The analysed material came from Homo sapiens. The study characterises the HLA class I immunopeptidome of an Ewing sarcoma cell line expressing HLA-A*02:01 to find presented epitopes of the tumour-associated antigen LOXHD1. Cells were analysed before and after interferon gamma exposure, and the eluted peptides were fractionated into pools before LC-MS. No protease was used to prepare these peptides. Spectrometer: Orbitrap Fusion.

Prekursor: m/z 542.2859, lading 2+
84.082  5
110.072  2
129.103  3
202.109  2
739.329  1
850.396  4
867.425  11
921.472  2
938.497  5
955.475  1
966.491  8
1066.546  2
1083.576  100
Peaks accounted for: 955.475 y8; 867.425 b7; 966.491 b8 +V; 850.396 b7-NH3; 84.082 immonium K-NH3; 110.072 immonium H
Peptide: KMLNHENVV
How sure: fairly confident
PTMs: none
Molecular formula: C46H78N14O14S
Theoretical neutral mass: 1082.5543 Da
Precursor error: +2.8 ppm
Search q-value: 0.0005
Organism: Homo sapiens
Precursor neutral mass: 1082.557 Da